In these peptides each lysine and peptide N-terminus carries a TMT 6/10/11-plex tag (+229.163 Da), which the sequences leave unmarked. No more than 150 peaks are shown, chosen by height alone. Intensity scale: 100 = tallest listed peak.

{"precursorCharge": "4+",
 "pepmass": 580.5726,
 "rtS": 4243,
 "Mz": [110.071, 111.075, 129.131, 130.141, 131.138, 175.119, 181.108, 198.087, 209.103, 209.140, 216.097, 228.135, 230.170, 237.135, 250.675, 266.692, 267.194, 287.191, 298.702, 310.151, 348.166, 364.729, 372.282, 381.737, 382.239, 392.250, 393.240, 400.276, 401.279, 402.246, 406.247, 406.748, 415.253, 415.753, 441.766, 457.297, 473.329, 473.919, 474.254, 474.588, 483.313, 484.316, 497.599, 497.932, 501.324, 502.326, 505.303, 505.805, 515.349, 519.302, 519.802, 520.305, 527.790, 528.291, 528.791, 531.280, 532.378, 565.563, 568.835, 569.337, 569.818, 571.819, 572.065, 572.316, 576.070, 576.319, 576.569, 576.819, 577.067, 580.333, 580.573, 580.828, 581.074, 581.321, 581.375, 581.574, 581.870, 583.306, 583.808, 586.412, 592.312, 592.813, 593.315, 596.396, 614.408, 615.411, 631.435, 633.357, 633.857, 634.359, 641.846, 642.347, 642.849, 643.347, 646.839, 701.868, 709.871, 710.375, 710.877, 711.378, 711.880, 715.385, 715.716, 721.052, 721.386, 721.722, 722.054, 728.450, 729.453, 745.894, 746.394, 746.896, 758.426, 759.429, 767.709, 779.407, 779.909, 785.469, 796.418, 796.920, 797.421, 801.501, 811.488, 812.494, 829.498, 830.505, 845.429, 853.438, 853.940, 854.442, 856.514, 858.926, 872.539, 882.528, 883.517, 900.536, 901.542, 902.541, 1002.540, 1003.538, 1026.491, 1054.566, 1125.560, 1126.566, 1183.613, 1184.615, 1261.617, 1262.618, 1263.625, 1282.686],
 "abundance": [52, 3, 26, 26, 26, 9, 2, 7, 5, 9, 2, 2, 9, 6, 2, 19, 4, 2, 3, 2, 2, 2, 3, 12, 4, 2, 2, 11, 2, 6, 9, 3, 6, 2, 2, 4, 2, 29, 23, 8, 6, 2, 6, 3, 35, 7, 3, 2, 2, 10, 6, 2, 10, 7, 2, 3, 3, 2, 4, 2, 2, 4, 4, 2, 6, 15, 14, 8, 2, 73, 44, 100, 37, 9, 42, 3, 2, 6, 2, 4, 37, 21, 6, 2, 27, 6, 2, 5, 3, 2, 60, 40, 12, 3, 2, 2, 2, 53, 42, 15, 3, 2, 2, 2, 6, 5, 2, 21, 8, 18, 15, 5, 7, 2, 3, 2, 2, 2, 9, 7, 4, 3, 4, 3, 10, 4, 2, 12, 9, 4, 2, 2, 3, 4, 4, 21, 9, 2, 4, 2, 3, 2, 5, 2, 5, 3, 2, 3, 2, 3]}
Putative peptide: GITINTAHVEYETEKR
Assignment confidence: 99%
Formula: C96[13C]8H169N25[15N]2O32; Monoisotopic mass: 2318.2636 Da; Bond coverage: 13 of 15; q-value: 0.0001; Protein match: Elongation factor Tu (tuf, A0A0D6UBJ9); Location: 61-76; Species: Lacticaseibacillus rhamnosus; Residues whose order the peaks leave open: Y11-E12, T13-E14
Assigned peaks:
580.83,parent(4+) iso1
641.85,y8(2+)
710.38,y9(2+)
110.07,imm H
580.57,parent(4+)
710.88,y9(2+) iso1
642.35,y8(2+) iso1
581.07,parent(4+) iso2
592.31,y7(2+)
501.32,b3
473.92,y9(3+)
614.41,b4
130.14,reporter ion
129.13,reporter ion
131.14,reporter ion
474.25,y9(3+) iso1
592.81,y7(2+) iso1
900.54,b7
728.45,b5
266.69,y2(2+)
745.89,y10(2+)
746.39,y10(2+) iso1
576.32,parent-NH3(4+)
711.38,y9(2+) iso2
576.57,parent-NH3(4+) iso1
642.85,y8(2+) iso2
853.44,y12(2+)
381.74,y4(2+)
400.28,b2
527.79,y6(2+)
519.30,b8(2+)
829.50,b6
209.14,HV-CO internal
175.12,y1
230.17,whole tag
901.54,b7 iso1
796.42,y11(2+)
853.94,y12(2+) iso1
581.32,parent(4+) iso3
729.45,b5 iso1
576.82,parent-NH3(4+) iso2
474.59,y9(3+) iso2
198.09,NT-H2O internal
528.29,y6(2+) iso1
796.92,y11(2+) iso1
502.33,b3 iso1
576.07,parent-H2O(4+)
593.32,y7(2+) iso2
615.41,b4 iso1
237.14,HV internal
483.31,b3-H2O
583.31,y7-H2O(2+)
519.80,b8(2+) iso1
497.60,y10(3+)
1183.61,y7
633.36,b10(2+)
209.10,AH internal
746.90,y10(2+) iso2
882.53,b7-H2O
830.51,b6 iso1
382.24,y4(2+) iso1
568.84,b9(2+)
267.19,y2(2+) iso1
854.44,y12(2+) iso2
586.41,a4
811.49,b6-H2O
883.52,b7-NH3
797.42,y11(2+) iso2
532.38,y2
497.93,y10(3+) iso1
372.28,a2
531.28,y11(3+)
633.86,b10(2+) iso1
111.08,imm H iso1
711.88,y9(2+) iso3
812.49,b6-H2O iso1
1184.62,y7 iso1
643.35,y8(2+) iso3
1282.69,y8
801.50,a6
872.54,a7
596.40,b4-H2O
216.10,NT internal
310.15,TAH internal
779.41,b12(2+)
577.07,parent-NH3(4+) iso3
1054.57,y6
287.19,b1
515.35,y2-NH3
228.14,IN internal
528.79,y6(2+) iso2
520.31,b8(2+) iso2
583.81,y7-H2O(2+) iso1
484.32,b3-H2O iso1
701.87,y9-NH3(2+)
634.36,b10(2+) iso2
181.11,AH-CO internal
401.28,b2 iso1
569.34,b9(2+) iso1
902.54,b7 iso2
779.91,b12(2+) iso1
473.33,a3

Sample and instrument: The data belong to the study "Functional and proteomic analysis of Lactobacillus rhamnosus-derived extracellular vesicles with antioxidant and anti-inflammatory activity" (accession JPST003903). The sample derives from Lacticaseibacillus rhamnosus. The sample: strain: BS-Pro-8 (KCTC 15876BP); material: bacterial vesicles (extracellular vesicles and cell-derived vesicles, pooled); method: TMT 6-plex, nano-LC C18, Orbitrap Exploris 480; tmt channels: extracellular vesicles and cell-derived vesicles. Protease for the digest: trypsin. The spectra were recorded with HCD fragmentation.